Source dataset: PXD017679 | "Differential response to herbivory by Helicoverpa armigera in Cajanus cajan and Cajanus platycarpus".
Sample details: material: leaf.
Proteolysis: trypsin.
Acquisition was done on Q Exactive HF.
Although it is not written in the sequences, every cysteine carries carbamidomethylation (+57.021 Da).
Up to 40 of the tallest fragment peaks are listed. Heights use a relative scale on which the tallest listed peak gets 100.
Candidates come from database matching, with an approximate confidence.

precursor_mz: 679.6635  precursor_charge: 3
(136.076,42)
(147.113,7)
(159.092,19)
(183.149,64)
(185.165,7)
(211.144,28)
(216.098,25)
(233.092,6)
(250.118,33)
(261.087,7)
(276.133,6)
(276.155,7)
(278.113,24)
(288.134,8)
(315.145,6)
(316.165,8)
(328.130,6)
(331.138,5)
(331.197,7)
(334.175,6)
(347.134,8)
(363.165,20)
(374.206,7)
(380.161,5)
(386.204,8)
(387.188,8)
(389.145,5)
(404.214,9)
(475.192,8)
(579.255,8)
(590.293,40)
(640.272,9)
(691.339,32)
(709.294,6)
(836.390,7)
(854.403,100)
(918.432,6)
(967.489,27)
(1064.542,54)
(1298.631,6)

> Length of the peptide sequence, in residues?
Number of residues: 16.

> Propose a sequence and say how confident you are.
NYSQFVSFPIYTWQEK 99%

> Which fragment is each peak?
* 136.076 = Imm-Y
* 147.113 = y1
* 159.092 = Imm-W
* 183.149 = int. PI-28
* 211.144 = int. PI
* 216.098 = int. SQ
* 250.118 = a2
* 261.087 = b2-17
* 276.133 = int. QF
* 276.155 = y2
* 278.113 = b2
* 288.134 = int. TW
* 315.145 = int. WQ
* 316.165 = int. FVS-18
* 334.175 = int. FVS
* 347.134 = b3-18
* 363.165 = int. SQF
* 374.206 = int. PIY
* 386.204 = y3-18
* 387.188 = y3-17
* 404.214 = y3
* 475.192 = b4-18
* 579.255 = int. YTWQ
* 590.293 = y4
* 640.272 = b5
* 691.339 = y5
* 836.390 = y6-18
* 854.403 = y6
* 967.489 = y7
* 1064.542 = y8
* 1298.631 = y10

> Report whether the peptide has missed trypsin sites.
It has none.